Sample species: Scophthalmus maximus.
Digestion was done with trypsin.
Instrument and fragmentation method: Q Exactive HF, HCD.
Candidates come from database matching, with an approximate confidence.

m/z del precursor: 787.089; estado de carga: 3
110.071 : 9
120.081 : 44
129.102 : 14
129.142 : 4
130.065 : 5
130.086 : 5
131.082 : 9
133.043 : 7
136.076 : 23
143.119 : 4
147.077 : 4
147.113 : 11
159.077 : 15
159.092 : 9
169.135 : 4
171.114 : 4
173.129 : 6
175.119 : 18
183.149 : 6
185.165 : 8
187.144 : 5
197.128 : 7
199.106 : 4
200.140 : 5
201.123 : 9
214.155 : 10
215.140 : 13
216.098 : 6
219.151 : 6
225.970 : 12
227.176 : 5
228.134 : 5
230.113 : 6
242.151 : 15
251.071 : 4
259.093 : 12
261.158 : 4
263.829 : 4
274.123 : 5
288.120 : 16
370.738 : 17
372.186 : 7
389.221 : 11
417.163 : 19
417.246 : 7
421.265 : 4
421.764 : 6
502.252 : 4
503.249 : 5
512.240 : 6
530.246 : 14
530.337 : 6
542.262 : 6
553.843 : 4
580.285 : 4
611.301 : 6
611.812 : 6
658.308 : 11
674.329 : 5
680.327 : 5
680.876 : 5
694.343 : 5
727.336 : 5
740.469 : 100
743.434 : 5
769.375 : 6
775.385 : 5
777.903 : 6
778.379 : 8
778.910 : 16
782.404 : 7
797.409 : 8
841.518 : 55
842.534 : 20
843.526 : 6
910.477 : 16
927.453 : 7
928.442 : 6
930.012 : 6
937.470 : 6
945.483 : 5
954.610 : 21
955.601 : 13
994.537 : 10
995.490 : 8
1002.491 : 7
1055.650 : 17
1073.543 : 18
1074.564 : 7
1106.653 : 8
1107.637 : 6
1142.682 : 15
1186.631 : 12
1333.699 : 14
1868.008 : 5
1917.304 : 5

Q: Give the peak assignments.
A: 175.119: y1 +R, 417.246: y3 +LE, 530.337: y4 +L, 740.469: y6 +PL, 370.738: y6^2, 841.518: y7 +T, 421.265: y7^2, 954.610: y8 +L, 1055.650: y9 +T, 1142.682: y10 +S, 159.077: b2 +SA, 288.120: b3 +E, 417.163: b4 +E, 530.246: b5 +L, 658.308: b6 +Q, 512.240: b5-H2O, 727.336: b7-H2O, 927.453: b9-H2O, 131.082: a2, 502.252: a5, 372.186: SLGN internal

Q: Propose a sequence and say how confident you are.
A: SAEELQSSLGNTSTLTPLLLER
ID confidence: probable, 90%

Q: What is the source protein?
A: Perilipin (plin3, A0A2U9C4X3), residues 352 to 373.

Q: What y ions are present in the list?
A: y1, y3, y4, y6, y7, y8, y9 and y10.

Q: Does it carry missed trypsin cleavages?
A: Missed sites: 0.

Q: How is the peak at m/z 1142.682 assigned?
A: mz=1142.682; ion=y10; description=the last 10 residues (STLTPLLLER), charge 1+